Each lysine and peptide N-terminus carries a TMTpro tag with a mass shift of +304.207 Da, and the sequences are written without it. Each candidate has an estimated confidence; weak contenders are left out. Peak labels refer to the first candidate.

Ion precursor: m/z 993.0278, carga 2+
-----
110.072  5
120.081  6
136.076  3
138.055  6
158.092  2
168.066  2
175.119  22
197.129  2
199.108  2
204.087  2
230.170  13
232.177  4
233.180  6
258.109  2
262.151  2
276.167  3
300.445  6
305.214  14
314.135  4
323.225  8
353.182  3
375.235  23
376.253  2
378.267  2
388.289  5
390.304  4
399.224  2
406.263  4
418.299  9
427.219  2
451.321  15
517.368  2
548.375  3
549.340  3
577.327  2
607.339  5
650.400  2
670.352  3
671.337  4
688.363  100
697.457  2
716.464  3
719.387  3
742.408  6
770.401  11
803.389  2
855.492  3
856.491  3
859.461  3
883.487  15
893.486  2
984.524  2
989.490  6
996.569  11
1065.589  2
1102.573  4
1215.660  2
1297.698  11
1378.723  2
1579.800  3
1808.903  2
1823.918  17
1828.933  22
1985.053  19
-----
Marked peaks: 175.119 [y1], 262.151 [y2], 375.235 [y3], 688.363 [y6], 803.389 [y7], 989.490 [y9], 1102.573 [y10], 1215.660 [y11], 1378.723 [y12], 1579.800 [y14], 406.263 [b1], 607.339 [b3], 770.401 [b4], 883.487 [b5], 996.569 [b6], 1297.698 [b9], 158.092 [y1-NH3], 670.352 [y6-H2O], 671.337 [y6-NH3], 1065.589 [b7-H2O], 378.267 [a1], 742.408 [a4], 855.492 [a5], 984.524 [prec-NH3^2+], 1985.053 [prec], 199.108 [internal-PT], 314.135 [internal-DPT], 427.219 [internal-PTDL], 136.076 [Y immonium], 305.214 [whole tag]
Leading candidate: TSNYLISVDPTDLSR, high
Modified residues: only the fixed ones | Formula: C80[13C]7H142N20[15N]2O30 | Monoisotopic mass: 1984.0438 Da | Mass error: -1.4 ppm | Protein: Tubby protein homolog (TUB, P50607) | Protein positions: 309-323 | Observed mass: 1984.041 Da | Order taken from the database: S2-N3, S7-V8, P10-D12

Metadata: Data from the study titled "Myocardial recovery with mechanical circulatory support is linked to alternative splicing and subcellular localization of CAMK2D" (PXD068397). The biological material was derived from Homo sapiens. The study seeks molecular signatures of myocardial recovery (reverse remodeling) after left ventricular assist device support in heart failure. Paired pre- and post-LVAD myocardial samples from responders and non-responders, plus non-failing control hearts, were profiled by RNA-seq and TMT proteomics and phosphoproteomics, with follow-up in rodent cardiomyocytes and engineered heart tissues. Proteolysis: trypsin. Which instrument? Q Exactive HF-X. Note that fragments of known charge are reported as if singly charged.